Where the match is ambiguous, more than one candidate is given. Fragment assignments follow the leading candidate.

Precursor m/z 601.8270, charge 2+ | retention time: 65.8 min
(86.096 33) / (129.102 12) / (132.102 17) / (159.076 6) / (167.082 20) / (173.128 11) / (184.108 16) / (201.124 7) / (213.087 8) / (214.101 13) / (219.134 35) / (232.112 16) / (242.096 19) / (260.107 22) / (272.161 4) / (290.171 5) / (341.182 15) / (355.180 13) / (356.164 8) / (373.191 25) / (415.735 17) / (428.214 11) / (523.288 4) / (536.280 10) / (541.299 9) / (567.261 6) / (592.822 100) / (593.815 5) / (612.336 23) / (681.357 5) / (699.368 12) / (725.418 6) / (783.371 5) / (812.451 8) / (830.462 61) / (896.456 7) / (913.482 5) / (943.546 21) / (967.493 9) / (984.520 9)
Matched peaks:
* 132.10 = y1 +L
* 219.13 = y2 +S
* 290.17 = y3 +A
* 830.46 = y8
* 415.74 = y8++
* 943.55 = y9 +L
* 260.11 = b2 +QM
* 373.19 = b3 +L
* 913.48 = b8
* 984.52 = b9 +A
* 536.28 = b10++ +S
* 201.12 = y2-H2O
* 272.16 = y3-H2O
* 812.45 = y8-H2O
* 242.10 = b2-H2O
* 355.18 = b3-H2O
* 356.16 = b3-NH3
* 567.26 = b5-H2O
* 783.37 = b7-NH3
* 896.46 = b8-NH3
* 967.49 = b9-NH3
* 232.11 = a2
* 592.82 = parent-H2O++
* 159.08 = AS internal
* 213.09 = PD internal
* 341.18 = PDK internal
* 428.21 = PDKS internal
* 541.30 = PDKSI internal
* 612.34 = PDKSIA internal
* 86.10 = imm. L/I
Match: QMLPDKSIASL
Confidence: 99%
PTMs: none
Precursor mass error: +1.5 ppm
Backbone bonds with an ion: 5 of 10
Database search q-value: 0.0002
Protein's organism: Homo sapiens
Measured neutral mass: 1201.639 Da

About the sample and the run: The sample was sourced from Homo sapiens. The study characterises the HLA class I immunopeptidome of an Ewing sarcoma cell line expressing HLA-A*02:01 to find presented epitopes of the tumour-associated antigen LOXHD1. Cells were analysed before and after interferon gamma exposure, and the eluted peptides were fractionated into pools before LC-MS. Sample details: run type: fraction series; strain: SK-N-MC expressing HLA-A*02:01; material: cells; health: Ewing sarcoma; treatment: interferon gamma; dose: 100 IU/mL; time: 24 h; extract: HLA class I peptides (bb7.2 immunoprecipitation); fraction: 1. Measurement was carried out with no protease digestion. Fragmentation by HCD; spectra measured on Orbitrap Fusion.